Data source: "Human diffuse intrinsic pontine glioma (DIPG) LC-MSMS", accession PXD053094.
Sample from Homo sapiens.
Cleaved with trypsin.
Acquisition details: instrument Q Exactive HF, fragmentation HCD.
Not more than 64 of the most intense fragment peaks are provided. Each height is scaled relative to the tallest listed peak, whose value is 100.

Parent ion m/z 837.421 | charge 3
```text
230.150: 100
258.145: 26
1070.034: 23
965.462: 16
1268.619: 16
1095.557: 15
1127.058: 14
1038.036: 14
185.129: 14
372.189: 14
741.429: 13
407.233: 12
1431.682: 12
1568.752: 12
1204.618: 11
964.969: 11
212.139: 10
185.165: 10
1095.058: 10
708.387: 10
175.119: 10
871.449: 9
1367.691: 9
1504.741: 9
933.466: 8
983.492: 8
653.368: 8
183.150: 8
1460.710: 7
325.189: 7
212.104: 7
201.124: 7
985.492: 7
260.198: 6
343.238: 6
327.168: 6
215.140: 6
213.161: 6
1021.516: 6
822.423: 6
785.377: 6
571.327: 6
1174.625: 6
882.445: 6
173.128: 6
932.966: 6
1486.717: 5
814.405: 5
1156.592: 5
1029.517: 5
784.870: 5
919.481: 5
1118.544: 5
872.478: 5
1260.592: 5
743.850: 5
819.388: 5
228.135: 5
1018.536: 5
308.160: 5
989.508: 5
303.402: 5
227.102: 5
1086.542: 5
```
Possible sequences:
  [Carbamidomethyl]-SINPLGGFVHYGEVTNDFVM[Oxidation]LK	0.65
  other	0.35
Peak identities: 173.128: int. VT-CO; 201.124: int. VT; 212.104: int. NP; 228.135: int. IN; 230.150: a2; 258.145: b2; 260.198: y2; 325.189: int. INP; 372.189: b3; 407.233: y3; 571.327: int. PLGGFV; 653.368: y5; 784.870: y13 2+; 785.377: y13 2+ iso1; 882.445: y7; 932.966: y17-CH4SO 2+; 933.466: y17-CH4SO 2+ iso1; 964.969: y17 2+; 983.492: y8; 989.508: y18-CH4SO 2+; 1021.516: y18 2+; 1038.036: y19-CH4SO 2+; 1070.034: y19 2+; 1095.058: y20-CH4SO 2+; 1095.557: y20-CH4SO 2+ iso1; 1118.544: y20-NH3 2+; 1127.058: y20 2+; 1204.618: y11-CH4SO; 1268.619: y11; 1367.691: y12-CH4SO; 1431.682: y12; 1504.741: y13-CH4SO; 1568.752: y13